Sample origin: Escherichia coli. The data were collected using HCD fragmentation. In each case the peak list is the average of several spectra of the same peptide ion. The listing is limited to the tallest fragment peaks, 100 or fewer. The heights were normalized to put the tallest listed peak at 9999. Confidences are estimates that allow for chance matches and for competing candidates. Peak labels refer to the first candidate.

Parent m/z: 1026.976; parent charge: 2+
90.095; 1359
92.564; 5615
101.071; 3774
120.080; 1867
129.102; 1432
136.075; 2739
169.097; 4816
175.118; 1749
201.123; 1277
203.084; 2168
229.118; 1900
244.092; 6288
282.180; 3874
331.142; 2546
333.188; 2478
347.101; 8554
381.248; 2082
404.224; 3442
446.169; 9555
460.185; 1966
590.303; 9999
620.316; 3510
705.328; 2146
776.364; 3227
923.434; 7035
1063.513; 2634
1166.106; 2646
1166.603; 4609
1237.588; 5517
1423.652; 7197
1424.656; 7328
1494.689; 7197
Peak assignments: 175.118 -> y1 +R; 333.188 -> y3 +AS; 404.224 -> y4 +A; 590.303 -> y5 +W; 705.328 -> y6 +D; 776.364 -> y7 +A; 923.434 -> y8 +F; 1237.588 -> y11 +SNI; 1423.652 -> y13 +GE; 1494.689 -> y14 +A; 203.084 -> b2 +VC; 331.142 -> b3 +Q; 446.169 -> b4 +D; 201.123 -> int. DI-CO; 229.118 -> int. DI; 244.092 -> int. QD; 347.101 -> int. CQD; 460.185 -> int. CQDI; 101.071 -> imm(Q); 120.080 -> imm(F); 1424.656 -> y13 13C
Call: VCQDIAGESNIFADWAASR, probability 99%
Mods: none
Elemental formula: C88H133N25O30S
Cleavages seen: 13 of 18
Species: Escherichia coli